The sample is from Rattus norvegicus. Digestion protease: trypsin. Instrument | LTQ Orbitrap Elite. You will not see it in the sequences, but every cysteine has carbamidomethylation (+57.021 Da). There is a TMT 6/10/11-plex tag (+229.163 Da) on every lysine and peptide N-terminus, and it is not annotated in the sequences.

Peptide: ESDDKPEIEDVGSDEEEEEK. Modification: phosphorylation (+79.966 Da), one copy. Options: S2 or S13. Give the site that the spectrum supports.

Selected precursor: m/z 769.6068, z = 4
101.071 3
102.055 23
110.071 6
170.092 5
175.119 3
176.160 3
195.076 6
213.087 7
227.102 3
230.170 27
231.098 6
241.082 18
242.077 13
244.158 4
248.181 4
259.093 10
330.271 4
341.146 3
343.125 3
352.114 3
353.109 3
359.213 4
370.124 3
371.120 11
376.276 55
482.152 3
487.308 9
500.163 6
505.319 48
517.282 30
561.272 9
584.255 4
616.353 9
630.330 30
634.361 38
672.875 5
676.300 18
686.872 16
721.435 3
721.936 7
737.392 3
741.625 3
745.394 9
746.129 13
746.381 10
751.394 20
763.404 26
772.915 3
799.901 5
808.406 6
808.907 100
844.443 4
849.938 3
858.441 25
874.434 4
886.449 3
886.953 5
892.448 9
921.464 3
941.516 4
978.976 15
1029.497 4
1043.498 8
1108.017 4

The modification sits at S13, so the peptide is ESDDKPEIEDVGS(ph)DEEEEEK. Ion evidence (b5++ at 517.282, b7++ at 630.330 and b10++ at 808.907) fits S13, not S2.

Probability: 0.99
Ion assignments:
y1 376.276
y2 505.319
y3 634.361
y4 763.404
y5 892.448
b1 359.213
b3 561.272
b4 676.300
b5++ 517.282
b7++ 630.330
b8++ 686.872
b9++ 751.394
b10++ 808.907
b11++ 858.441
b12++ 886.953
y2-H2O 487.308
y2-H2O++ 244.158
y3-H2O 616.353
y4-H2O 745.394
y4-NH3 746.381
y5-H2O 874.434
b10-H2O++ 799.901
b13-H3PO4++ 921.464
b14-H3PO4++ 978.976
b15-H3PO4++ 1043.498
b16-H3PO4++ 1108.017
int. PE 227.102
int. EE-CO 231.098
int. EE-H2O 241.082
int. EE 259.093
int. PEIED 584.255
E immonium 102.055
intact tag 230.170